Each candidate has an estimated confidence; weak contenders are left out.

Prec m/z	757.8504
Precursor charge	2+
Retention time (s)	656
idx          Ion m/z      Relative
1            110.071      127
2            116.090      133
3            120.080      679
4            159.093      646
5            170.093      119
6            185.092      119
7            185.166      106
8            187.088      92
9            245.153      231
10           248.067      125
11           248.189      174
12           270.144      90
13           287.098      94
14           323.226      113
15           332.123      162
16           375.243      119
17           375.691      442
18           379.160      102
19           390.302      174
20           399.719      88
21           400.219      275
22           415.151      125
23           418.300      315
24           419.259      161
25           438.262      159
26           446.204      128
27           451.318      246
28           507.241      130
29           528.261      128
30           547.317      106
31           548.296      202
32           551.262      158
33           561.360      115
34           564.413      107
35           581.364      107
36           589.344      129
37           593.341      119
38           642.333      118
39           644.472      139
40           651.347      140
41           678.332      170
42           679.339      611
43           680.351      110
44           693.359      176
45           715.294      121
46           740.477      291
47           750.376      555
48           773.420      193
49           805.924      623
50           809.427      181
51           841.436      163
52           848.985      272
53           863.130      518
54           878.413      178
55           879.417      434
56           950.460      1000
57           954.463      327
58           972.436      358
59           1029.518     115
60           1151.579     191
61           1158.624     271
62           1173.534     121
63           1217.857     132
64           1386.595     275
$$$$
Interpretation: (+304.21)-DAGMAEAWLC(+57.02)S
Probability: 0.99
Other possibilities: nothing close
Molecular formula: C58[13C]7H100N14[15N]2O21S2 | Precursor error: -0.2 ppm | Intensity explained: 26% | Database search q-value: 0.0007 | Protein match: Spectrin beta chain, non-erythrocytic 2 (SPTBN2, O15020) | Protein positions: 2021-2031 | Taxon: Homo sapiens | Precursor neutral mass: 1513.686 Da | Peptide ends: one end was not made by the enzyme | Order not shown by the fragments: D1-G3, L9-S11
Assigned peaks: 379.160 -> y3, 548.296 -> b3, 679.339 -> b4, 750.376 -> b5, 879.417 -> b6, 950.460 -> b7, 248.067 -> y2-H2O, 651.347 -> a4, 159.093 -> imm(W)

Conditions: Organism(s): Homo sapiens. Recorded for this sample: run type: fraction series; material: spinal cord tissue; extract: high-pH reversed-phase peptide fraction; fraction: 60. Enzyme: trypsin. Mass spectrometer: Orbitrap Astral. Fragmentation method: HCD.